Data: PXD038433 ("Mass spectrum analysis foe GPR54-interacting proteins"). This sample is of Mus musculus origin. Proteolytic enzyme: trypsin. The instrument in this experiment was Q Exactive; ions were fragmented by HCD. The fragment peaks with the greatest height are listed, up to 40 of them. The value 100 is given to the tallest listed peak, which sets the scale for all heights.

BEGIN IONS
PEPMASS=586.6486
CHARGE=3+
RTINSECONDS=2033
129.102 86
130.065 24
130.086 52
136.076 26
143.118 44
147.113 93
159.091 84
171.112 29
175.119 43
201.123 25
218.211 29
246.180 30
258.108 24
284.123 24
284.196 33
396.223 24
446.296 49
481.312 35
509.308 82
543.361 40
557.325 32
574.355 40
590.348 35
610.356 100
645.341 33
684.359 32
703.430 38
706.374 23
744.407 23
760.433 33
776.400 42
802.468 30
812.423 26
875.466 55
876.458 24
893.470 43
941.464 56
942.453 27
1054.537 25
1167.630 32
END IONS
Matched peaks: 147.113 [y1 +K], 246.180 [y2 +V], 446.296 [y4 +TV], 574.355 [y5 +Q], 760.433 [y6 +W], 875.466 [y7 +D], 171.112 [b1 +(+57.02)-L], 812.423 [b8], 129.102 [y1-H2O], 130.086 [y1-NH3], 557.325 [y5-NH3], 143.118 [a1], 284.123 [internal PAD], 159.091 [W immonium]
Assignment: (+57.02)-LAGMALTPADWQTVVK
ID confidence: fair, 75%
Close rivals: LAGM(+57.02)ALTPADWQTVVK [speculative, 10%]
The peaks do not settle the modification site.